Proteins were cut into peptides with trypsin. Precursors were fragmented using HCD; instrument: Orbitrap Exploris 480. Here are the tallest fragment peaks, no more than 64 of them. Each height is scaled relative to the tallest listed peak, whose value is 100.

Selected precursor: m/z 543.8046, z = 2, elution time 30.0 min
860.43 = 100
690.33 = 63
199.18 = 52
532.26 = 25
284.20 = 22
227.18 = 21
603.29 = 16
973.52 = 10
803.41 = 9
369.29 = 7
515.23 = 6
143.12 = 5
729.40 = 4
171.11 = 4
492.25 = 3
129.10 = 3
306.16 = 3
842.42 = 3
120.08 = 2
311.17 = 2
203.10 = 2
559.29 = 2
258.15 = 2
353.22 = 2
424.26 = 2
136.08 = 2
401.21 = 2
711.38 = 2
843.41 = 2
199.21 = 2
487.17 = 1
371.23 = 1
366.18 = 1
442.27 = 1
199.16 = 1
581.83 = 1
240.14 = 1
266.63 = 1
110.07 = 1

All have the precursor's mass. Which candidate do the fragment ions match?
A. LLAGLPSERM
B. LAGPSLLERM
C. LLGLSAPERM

C = LLGLSAPERM.

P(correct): 0.99
Interpreted peaks:
mz,ion
306.16,y2
532.26,y4
603.29,y5
690.33,y6
803.41,y7
860.43,y8
973.52,y9
227.18,b2
284.20,b3
515.23,y4-17
842.42,y8-18
843.41,y8-17
199.18,a2
143.12,int LG-28
171.11,int LG
240.14,int GLS-18
258.15,int GLS
371.23,int LGLS